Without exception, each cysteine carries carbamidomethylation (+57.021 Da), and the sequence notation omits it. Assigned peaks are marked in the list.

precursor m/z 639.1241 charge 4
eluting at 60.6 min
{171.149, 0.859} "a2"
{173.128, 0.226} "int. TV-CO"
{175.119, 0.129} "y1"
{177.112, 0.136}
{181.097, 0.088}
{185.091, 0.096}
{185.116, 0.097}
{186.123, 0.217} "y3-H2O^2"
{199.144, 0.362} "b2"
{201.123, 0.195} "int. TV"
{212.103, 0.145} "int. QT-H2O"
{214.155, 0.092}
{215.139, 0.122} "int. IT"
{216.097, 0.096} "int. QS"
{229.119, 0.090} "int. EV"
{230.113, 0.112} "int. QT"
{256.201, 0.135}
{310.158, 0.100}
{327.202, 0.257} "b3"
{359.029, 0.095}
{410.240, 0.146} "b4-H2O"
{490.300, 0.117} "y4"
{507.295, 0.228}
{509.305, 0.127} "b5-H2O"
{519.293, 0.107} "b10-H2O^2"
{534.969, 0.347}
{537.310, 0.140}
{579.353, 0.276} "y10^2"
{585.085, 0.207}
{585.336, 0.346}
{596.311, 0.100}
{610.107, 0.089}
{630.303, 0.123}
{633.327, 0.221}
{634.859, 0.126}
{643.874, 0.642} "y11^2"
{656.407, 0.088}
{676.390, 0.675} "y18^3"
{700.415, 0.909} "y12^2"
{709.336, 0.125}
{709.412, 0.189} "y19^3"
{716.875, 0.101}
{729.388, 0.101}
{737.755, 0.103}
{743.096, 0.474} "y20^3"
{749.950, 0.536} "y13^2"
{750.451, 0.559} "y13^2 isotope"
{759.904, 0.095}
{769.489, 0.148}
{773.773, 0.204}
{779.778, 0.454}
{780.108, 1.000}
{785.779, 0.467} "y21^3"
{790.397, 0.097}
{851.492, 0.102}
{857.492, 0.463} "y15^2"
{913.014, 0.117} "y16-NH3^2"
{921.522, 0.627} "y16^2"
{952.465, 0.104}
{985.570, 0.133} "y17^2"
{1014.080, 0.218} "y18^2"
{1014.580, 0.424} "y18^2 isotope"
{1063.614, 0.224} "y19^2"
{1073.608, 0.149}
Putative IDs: {"VVQTVGKQSQVIEAVREVITLTR": "high"}
Mods: none; Chemical formula: C111H197N33O35; Theoretical neutral mass: 2552.4650 Da; Explained intensity: 64%; Bonds covered: 13 of 22; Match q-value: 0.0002; Neutral mass: 2552.467 Da; Stretches of unproven order: S9-Q10, A14-I19, T20-T22

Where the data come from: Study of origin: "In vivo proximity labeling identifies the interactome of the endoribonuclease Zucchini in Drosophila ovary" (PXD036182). Species: Drosophila melanogaster. Experimental condition: material: ovary; extract: streptavidin-enriched biotinylated peptides. The enzyme used for digestion was trypsin. Acquisition: HCD on Orbitrap Eclipse.